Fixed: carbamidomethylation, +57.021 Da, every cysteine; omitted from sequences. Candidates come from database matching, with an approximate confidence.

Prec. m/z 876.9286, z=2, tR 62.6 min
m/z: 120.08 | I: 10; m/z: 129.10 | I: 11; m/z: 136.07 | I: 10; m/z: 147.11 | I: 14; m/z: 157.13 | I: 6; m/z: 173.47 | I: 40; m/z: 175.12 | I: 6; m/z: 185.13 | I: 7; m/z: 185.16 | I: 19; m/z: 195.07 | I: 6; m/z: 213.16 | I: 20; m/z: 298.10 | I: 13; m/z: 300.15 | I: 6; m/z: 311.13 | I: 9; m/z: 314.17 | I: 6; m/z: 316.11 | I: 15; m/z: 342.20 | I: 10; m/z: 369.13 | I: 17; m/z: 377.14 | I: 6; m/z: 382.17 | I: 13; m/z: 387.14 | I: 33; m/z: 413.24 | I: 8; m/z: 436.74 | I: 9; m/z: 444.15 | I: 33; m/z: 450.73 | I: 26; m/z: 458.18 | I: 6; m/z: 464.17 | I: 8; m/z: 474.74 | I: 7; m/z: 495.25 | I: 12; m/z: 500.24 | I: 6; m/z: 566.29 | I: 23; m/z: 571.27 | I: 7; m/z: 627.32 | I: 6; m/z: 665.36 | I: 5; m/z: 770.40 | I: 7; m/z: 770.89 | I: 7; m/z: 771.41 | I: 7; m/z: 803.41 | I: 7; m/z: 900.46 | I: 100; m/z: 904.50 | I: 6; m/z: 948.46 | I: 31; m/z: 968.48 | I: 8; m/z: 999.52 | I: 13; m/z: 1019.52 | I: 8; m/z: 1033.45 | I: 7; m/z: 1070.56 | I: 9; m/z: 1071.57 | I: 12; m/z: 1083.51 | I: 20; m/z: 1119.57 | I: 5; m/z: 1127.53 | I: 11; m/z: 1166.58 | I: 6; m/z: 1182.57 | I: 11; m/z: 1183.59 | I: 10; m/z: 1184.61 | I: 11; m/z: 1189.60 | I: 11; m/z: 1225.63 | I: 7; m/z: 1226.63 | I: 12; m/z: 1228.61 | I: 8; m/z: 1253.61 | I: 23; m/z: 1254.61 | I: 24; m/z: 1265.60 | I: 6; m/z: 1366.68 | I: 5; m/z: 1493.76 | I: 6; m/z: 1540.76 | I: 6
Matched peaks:
y1: 147.11
y5: 627.32
y9: 968.48
y10: 1083.51
y11: 1182.57
y12: 1253.61
y13: 1366.68
b3: 316.11
b4: 387.14
b5: 500.24
b6: 571.27
y1-H2O: 129.10
y16-H2O²⁺: 803.41
b3-H2O: 298.10
b4-H2O: 369.13
internal DAI: 300.15
imm. Y: 136.07
y12 iso1: 1254.61
Peptide: EADAIAVDGGQVYM(ox)AVK
Probability correct: 99%
Not ruled out: n/a
Modifications: oxidation on M14
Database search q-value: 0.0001
Measured neutral mass: 1751.843 Da

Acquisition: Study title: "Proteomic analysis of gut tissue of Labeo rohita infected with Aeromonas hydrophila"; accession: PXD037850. The sample is from Labeo rohita. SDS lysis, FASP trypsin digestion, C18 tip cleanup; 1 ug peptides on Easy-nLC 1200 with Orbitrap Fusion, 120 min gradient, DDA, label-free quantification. enzyme=trypsin. Spectra were recorded on Orbitrap Fusion using HCD fragmentation.